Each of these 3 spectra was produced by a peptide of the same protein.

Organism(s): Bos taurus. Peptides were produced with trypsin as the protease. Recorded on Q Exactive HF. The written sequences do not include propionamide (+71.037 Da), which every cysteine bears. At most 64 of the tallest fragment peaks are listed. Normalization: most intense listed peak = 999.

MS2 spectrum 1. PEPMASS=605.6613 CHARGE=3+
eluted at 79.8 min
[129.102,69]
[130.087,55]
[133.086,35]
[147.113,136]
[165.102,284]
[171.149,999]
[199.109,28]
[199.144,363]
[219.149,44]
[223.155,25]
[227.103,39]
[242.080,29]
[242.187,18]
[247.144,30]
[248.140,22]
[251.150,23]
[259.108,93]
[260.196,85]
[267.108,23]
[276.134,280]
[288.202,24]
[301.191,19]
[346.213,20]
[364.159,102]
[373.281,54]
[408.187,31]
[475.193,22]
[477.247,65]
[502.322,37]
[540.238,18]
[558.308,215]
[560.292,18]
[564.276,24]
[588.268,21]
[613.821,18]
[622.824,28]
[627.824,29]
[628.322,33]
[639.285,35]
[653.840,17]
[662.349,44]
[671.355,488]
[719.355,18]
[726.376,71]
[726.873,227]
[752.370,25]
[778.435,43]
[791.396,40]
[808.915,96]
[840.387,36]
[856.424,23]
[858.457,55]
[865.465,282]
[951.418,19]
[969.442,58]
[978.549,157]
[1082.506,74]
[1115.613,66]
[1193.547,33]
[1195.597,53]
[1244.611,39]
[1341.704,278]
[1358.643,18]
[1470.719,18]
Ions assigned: 147.113 y1 +K; 260.196 y2 +L; 373.281 y3 +L; 502.322 y4 +E; 778.435 y6 +FE; 865.465 y7 +S; 978.549 y8 +I; 1115.613 y9 +H; 558.308 y9 2+; 622.824 y10 2+ +E; 1341.704 y11 +P; 671.355 y11 2+; 808.915 y13 2+ +FQ; 858.457 y14 2+ +V; 199.144 b2 +VV; 346.213 b3 +F; 129.102 y1-H2O; 130.087 y1-NH3; 242.187 y2-H2O; 613.821 y10-H2O 2+; 662.349 y11-H2O 2+; 726.376 y12-H2O 2+; 726.873 y12-NH3 2+; 171.149 a2; 199.109 int PE-CO; 219.149 int VF-CO; 223.155 int HI-CO; 227.103 int PE; 247.144 int VF; 248.140 int FQ-CO; 251.150 int HI; 267.108 int EH; 276.134 int FQ; 364.159 int PEH; 477.247 int PEHI; 564.276 int PEHIS
Putative peptide: VVFQPEHISFEELLK
Assignment confidence: very high

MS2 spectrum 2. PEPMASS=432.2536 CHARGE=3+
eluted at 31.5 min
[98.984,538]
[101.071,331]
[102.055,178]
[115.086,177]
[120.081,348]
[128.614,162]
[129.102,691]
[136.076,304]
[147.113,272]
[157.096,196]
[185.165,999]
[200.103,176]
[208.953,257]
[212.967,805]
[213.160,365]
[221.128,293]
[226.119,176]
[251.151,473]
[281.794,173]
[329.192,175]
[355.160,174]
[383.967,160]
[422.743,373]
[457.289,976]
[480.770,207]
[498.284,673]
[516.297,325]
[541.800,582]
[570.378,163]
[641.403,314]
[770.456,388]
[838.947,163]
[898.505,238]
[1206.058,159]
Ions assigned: 147.113 y1 +K; 457.289 y4 +PGR; 570.378 y5 +L; 641.403 y6 +A; 770.456 y7 +E; 898.505 y8 +Q; 498.284 y9 2+ +P; 541.800 y10 2+ +S; 213.160 b2 +IV; 129.102 y1-H2O; 185.165 a2; 226.119 int PQ; 355.160 int PQE; 101.071 immonium Q; 102.055 immonium E
Putative peptide: IVSPQEALPGRK
Assignment confidence: very high

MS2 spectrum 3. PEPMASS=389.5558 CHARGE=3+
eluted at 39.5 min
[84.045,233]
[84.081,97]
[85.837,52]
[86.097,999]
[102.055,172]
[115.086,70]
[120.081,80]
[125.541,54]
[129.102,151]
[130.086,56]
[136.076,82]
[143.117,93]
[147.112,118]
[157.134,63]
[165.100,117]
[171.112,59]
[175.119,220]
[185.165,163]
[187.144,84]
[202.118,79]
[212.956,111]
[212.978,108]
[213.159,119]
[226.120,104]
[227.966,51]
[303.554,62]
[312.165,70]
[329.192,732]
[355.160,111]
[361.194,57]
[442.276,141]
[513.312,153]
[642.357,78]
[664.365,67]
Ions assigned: 175.119 y1 +R; 329.192 y3 +PG; 165.100 y3 2+; 442.276 y4 +L; 513.312 y5 +A; 642.357 y6 +E; 213.159 b2 +IV; 312.165 y3-NH3; 185.165 a2; 226.120 int PQ; 355.160 int PQE; 84.045 immonium E-H2O; 86.097 immonium L/I; 102.055 immonium E
Putative peptide: IVSPQEALPGR
Assignment confidence: very high

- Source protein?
  Mitochondrial peptide methionine sulfoxide reductase (MSRA, P54149).

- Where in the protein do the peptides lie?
  IVSPQEALPGR (28-38), IVSPQEALPGRK (28-39), VVFQPEHISFEELLK (119-133).

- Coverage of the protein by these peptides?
  27 out of 233 residues (12%).